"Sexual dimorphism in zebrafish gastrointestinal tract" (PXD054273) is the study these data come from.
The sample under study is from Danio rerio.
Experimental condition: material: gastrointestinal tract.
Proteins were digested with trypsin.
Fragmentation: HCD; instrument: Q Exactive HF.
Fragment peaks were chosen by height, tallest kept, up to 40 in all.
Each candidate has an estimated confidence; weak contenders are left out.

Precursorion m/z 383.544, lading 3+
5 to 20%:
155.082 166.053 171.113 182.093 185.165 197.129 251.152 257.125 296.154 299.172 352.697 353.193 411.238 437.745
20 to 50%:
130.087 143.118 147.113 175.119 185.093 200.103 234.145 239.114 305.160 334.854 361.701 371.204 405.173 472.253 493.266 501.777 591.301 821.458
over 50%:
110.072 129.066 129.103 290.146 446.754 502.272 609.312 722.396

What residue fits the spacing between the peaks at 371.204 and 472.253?
It works out to 101.049, which fits threonine (T) (residue mass 101.048).

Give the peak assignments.
110.072 imm(H), 129.066 b2+, 129.103 y1-H2O+, 130.087 y1-NH3+, 143.118 internal AV-CO, 147.113 y1+, 171.113 internal AV, 200.103 internal AQ, 234.145 y2+, 239.114 b3-H2O+, 251.152 internal IH, 257.125 b3+, 296.154 y5-H2O++, 299.172 internal QAV, 305.160 y5++, 352.697 y6-H2O++, 353.193 y3-H2O+, 361.701 y6++, 371.204 y3+, 411.238 y7++, 437.745 y8-H2O++, 446.754 y8++, 472.253 y4+, 501.777 y9-H2O++, 502.272 y9-NH3++, 591.301 y5-H2O+, 609.312 y5+, 722.396 y6+, 821.458 y7+

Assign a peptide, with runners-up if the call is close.
GAQAVIHTHSK (confident)

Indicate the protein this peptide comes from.
Methylthioribulose-1-phosphate dehydratase (apip, Q66I75), residues 108 to 118.

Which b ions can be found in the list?
b2 and b3.

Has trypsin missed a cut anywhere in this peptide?
It has none.

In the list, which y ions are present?
y1, y2, y3, y4, y5, y6, y7 and y8.